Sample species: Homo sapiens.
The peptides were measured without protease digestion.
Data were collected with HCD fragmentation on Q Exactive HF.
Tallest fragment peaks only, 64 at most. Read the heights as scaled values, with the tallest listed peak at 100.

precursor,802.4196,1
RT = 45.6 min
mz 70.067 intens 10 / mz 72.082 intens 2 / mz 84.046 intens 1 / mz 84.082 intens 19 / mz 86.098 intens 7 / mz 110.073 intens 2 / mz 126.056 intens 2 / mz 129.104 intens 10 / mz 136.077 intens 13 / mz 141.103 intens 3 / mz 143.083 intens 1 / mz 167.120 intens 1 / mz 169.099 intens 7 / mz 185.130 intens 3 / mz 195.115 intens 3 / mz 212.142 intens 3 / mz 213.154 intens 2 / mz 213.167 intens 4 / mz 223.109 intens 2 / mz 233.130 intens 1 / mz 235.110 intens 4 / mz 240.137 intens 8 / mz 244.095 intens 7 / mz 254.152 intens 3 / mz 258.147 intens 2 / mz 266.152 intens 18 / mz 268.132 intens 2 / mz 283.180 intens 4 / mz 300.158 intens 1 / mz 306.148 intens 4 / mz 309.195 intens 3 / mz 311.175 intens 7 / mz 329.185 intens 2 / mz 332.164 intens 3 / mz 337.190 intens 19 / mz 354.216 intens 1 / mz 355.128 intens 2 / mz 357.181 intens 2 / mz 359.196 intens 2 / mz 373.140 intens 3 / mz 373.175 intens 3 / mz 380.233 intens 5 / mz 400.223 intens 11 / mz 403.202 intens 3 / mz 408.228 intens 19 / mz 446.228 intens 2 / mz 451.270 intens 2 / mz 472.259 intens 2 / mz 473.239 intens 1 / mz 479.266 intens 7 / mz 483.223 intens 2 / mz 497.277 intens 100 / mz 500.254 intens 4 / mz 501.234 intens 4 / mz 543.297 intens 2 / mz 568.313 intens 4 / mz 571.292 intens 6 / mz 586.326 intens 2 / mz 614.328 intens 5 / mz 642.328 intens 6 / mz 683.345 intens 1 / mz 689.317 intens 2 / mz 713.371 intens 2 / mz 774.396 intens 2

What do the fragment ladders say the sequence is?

Precursor (1+) at m/z 802.4196: neutral mass 801.412 Da.

y ladder from the C-terminus, baseline water + proton = 19.018:
y? 400.223: +381.205 = a gap that this step does not resolve
y? 497.277: +97.054 = P
y? 568.313: +71.036 = A
Delta (MH+ - last y): 234.11 = a gap (could be A + Y, or F + S, or H + P, in either order)

The b-ion series, read from the N-terminus, with a start of 1.007 (one proton):
b2 235.110: +234.103 = a gap (could be A + Y, or F + S, or H + P, in either order)
b3 306.148: +71.038 = A
b4 403.202: +97.054 = P
b5 500.254: +97.052 = P
b6 571.292: +71.038 = A
b7 642.328: +71.036 = A
b8 713.371: +71.043 = A
Subtracting water and the last b ion from MH+: 71.04 = A

Result: {234.103}APPAAAA, incomplete where a mass is shown.

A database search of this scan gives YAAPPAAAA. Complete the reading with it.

YA weighs 234.100, for the gap of 234.103.
Calculated mass 801.402 Da; observed 801.412 Da.

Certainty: 0.99
Assigned peaks: [(497.277, "y6"), (408.228, "internal-PPAAA"), (337.190, "internal-AAPP"), (266.152, "internal-APP"), (136.077, "immonium Y"), (400.223, "y5"), (70.067, "immonium P"), (240.137, "internal-AAP"), (169.099, "internal-AP"), (311.175, "internal-PAAA"), (642.328, "b7"), (571.292, "b6"), (614.328, "a7"), (235.110, "b2"), (568.313, "y7"), (500.254, "b5"), (306.148, "b3"), (141.103, "internal-AP-28"), (195.115, "internal-PP"), (403.202, "b4"), (543.297, "a6"), (713.371, "b8"), (472.259, "a5"), (143.083, "y2-18"), (167.120, "internal-PP-28")]